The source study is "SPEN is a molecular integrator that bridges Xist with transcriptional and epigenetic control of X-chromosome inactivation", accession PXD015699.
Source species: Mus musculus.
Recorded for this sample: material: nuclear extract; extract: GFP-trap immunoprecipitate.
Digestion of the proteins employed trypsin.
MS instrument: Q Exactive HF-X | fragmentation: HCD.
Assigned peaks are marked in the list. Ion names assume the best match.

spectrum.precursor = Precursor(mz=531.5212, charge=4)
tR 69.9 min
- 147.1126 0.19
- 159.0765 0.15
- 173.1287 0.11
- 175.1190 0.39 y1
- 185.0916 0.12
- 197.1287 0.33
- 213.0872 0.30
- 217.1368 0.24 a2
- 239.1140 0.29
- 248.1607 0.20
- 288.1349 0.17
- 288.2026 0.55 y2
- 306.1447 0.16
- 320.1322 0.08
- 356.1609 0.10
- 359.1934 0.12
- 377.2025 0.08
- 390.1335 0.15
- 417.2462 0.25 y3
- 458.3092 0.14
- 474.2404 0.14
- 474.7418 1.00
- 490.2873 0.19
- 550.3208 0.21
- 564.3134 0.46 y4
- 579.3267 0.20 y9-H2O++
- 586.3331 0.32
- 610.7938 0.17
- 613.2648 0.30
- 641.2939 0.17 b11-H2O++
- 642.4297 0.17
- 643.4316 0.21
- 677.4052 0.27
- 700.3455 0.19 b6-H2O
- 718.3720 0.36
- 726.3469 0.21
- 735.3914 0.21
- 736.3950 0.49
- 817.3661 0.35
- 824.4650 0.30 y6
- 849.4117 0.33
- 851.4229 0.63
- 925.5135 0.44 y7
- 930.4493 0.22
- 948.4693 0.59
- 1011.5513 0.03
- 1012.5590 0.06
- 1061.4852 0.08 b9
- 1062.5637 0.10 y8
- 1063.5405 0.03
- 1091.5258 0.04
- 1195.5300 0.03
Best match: MLRTESDDLHTFLFEIR [0.99]
Modified residues: none; Chemical formula: C94H147N25O29S; Calculated mass: 2122.0517 Da; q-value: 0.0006; Protein: Nuclear pore complex protein Nup214 (Nup214, Q80U93); Location: 733-749; Taxon: Mus musculus; Order not shown by the fragments: M1-L9, F12-L13